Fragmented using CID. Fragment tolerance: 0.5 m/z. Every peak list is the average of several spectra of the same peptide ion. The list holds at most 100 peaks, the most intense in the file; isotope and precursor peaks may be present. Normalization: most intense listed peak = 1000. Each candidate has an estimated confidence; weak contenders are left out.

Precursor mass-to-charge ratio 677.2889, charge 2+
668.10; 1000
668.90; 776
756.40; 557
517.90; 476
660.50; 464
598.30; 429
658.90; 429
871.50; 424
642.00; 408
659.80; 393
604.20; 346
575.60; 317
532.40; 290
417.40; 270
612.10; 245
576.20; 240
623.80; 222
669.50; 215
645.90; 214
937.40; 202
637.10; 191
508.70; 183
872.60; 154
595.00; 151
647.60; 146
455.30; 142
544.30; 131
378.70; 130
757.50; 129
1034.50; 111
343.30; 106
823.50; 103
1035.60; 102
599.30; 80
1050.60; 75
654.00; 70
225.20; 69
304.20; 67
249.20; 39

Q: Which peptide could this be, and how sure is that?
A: FGDYDSHDIER
Est. probability: 0.99

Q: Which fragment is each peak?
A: precursor-H2O++ 668.10 | y6 756.40 | y8++ 517.90 | b5 598.30 | y7 871.50 | y10++ 604.20 | y9++ 575.60 | y4 532.40 | y3 417.40 | y5 669.50 | b8 937.40 | y7 isotope 872.60 | y10-H2O++ 595.00 | a4 455.30 | y6++ 378.70 | y6 isotope 757.50 | y8 1034.50 | b5 isotope 599.30 | b9 1050.60 | y2 304.20

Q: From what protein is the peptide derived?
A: Pre-mRNA-splicing factor spp42 (spp42, O14187), residues 1692 to 1702.

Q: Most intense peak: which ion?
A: m/z 668.10 is precursor-H2O++: the whole peptide after loss of water.

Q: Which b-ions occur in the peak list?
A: b5, b8 and b9.